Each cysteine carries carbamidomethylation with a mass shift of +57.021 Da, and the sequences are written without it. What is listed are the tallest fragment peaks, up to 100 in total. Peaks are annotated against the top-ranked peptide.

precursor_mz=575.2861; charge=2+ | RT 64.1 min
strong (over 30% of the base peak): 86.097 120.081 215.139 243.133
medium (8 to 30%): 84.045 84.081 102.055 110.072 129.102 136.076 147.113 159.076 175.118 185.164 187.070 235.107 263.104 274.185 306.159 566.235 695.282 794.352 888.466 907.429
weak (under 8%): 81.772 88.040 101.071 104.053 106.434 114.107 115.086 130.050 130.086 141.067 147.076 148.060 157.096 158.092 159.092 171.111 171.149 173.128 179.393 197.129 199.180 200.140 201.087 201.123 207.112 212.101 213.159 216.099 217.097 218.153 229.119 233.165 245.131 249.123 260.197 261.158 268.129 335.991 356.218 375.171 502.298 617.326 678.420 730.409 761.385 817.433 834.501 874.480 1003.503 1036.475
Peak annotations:
86.097 → imm L/I
243.133 → b2
215.139 → a2
907.429 → y7
695.282 → y5
794.352 → y6
175.118 → y1
102.055 → imm E
566.235 → y4
185.164 → int(LV-CO)
84.045 → imm E-H2O
306.159 → y2
213.159 → int(LV)
356.218 → b3
201.123 → int(VE-CO)
1036.475 → y8
158.092 → y1-NH3
229.119 → int(VE)
104.053 → imm M
Sequence: LELVEMEMR, probability 99%
PTMs: none
Formula: C48H84N12O16S2
Calculated monoisotopic mass: 1148.5570 Da
Mass error: +0.6 ppm
Backbone bonds with an ion: 7 of 8
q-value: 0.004
Termini: one end was not made by the enzyme

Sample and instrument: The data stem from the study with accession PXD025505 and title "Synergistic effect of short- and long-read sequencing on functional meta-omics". The study compares short-read, long-read and hybrid metagenomic assemblies for gene and protein prediction. For one human fecal sample from a healthy volunteer, metatranscriptomic and metaproteomic data were used to check the metagenome-based protein predictions. The single metaproteomic run is searched against the predicted protein databases. The protease here was trypsin. Spectra from Q Exactive HF.